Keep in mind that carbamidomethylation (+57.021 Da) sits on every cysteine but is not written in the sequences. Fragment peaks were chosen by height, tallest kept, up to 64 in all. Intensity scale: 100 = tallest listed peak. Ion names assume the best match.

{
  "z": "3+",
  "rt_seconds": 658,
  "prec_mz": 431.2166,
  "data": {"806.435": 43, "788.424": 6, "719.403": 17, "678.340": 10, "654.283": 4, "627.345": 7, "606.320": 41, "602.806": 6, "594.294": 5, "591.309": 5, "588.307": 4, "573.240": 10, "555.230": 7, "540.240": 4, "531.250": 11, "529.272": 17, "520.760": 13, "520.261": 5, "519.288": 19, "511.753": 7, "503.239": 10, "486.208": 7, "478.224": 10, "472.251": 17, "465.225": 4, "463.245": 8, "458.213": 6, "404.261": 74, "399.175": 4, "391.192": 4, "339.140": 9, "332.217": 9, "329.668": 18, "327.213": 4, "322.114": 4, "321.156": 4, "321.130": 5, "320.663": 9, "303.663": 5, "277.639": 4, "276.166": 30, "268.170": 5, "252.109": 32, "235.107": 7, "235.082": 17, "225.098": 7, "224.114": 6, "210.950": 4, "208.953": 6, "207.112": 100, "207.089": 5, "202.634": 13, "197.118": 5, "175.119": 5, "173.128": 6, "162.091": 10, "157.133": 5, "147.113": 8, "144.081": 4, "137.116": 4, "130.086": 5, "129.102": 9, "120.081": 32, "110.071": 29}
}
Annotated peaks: 147.113 (y1); 404.261 (y3); 202.634 (y3 2+); 519.288 (y4); 606.320 (y5); 303.663 (y5 2+); 719.403 (y6); 806.435 (y7); 472.251 (y8 2+); 529.272 (y9 2+); 602.806 (y10 2+); 235.107 (b2); 486.208 (b4); 573.240 (b5); 129.102 (y1-H2O); 130.086 (y1-NH3); 588.307 (y5-H2O); 788.424 (y7-H2O); 463.245 (y8-H2O 2+); 520.760 (y9-NH3 2+); 594.294 (y10-NH3 2+); 555.230 (b5-H2O); 207.112 (a2); 321.156 (a3); 458.213 (a4); 207.089 (int(HS-H2O)); 224.114 (int(NH-CO)); 225.098 (int(HS)); 252.109 (int(NH)); 321.130 (int(NHS-H2O)); 339.140 (int(NHS)); 399.175 (int(FNH)); 110.071 (immonium H); 120.081 (immonium F)
Leading candidate: SFNHSLSDTRK 99%
Mods: none; Calculated mass: 1290.6317 Da; Intensity explained: 72%; Bond coverage: 9 of 10; Protein match: Zinc finger protein 37 homolog (ZFP37, Q9Y6Q3); Position in protein: 211-221; Taxon: Homo sapiens; Residues the ladder does not order: T9-R10

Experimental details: The specimen is from Homo sapiens. Experimental condition: strain: HEK293; material: cells; extract: total proteome; method: SILAC labelling; fraction: 02. For digestion, trypsin was used. The fragmentation method was HCD.